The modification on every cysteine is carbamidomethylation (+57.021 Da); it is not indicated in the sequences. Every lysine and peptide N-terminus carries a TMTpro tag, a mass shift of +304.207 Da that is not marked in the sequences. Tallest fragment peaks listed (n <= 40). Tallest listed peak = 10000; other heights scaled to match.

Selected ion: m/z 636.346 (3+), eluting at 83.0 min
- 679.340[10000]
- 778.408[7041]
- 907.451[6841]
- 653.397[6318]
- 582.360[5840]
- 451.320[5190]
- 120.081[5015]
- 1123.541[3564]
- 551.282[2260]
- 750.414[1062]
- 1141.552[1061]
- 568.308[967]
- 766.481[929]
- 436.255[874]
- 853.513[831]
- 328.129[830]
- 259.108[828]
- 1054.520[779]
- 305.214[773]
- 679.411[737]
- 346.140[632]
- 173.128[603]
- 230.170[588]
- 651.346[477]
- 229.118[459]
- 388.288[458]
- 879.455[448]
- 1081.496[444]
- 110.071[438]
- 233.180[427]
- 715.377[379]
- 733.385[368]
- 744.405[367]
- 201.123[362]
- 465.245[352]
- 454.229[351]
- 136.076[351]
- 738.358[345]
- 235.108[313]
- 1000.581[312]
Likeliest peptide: MDQVEFSIAMK (near certain)
Calculated monoisotopic mass: 1906.0189 Da | Bonds covered: 10 of 10 | From protein: Intersectin-1 (Itsn1, Q9WVE9) | Species: Rattus norvegicus | Residues whose order the peaks leave open: none
Ions assigned: 451.320: y(1), 582.360: y(2), 653.397: y(3), 766.481: y(4), 853.513: y(5), 1000.581: y(6), 436.255: b(1), 551.282: b(2), 679.340: b(3), 778.408: b(4), 907.451: b(5), 1054.520: b(6), 1141.552: b(7), 1123.541: b(7)-H2O, 651.346: a(3), 750.414: a(4), 879.455: a(5), 173.128: internal-SI-CO, 201.123: internal-SI, 229.118: internal-VE, 235.108: internal-FS, 120.081: F immonium, 305.214: cleaved tag

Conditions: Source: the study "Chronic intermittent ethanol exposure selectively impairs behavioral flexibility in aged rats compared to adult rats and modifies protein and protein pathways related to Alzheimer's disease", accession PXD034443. Source species: Rattus norvegicus. Sample details: material: hippocampus; time: aged (70 weeks old at start); tmt mix: ethanol gavage and water gavage rats; fraction: 6. Cleaved with trypsin. Instrument: Q Exactive HF.